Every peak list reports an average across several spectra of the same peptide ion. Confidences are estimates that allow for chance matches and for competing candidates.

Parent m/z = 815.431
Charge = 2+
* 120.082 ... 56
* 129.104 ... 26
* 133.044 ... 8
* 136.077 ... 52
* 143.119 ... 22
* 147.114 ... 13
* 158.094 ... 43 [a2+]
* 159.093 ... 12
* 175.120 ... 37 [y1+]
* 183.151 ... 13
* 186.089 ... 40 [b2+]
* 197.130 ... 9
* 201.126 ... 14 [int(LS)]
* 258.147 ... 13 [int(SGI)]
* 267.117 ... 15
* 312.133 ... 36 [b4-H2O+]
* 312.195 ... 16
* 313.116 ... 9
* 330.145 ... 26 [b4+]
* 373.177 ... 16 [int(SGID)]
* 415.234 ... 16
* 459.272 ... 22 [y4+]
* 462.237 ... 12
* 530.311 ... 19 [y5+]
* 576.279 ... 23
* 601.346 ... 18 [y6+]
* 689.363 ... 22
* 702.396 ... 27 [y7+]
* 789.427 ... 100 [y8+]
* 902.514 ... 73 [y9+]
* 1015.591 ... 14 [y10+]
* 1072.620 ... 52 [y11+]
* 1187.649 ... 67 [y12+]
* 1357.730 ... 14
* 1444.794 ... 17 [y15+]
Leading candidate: (cam)-GASGIDGLLSTAAGVQR (confident, 99%)
Explained intensity: 65% | Bonds covered: 12 of 16 | Protein match: 2-succinyl-5-enolpyruvyl-6-hydroxy-3-cyclohexene-1-carboxylate synthase (menD, P17109) | Protein's organism: Escherichia coli | Order not fixed by the main ion series: G1-A2, S3-G4, G14-Q16

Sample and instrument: Sample from Escherichia coli. Frag. method: HCD.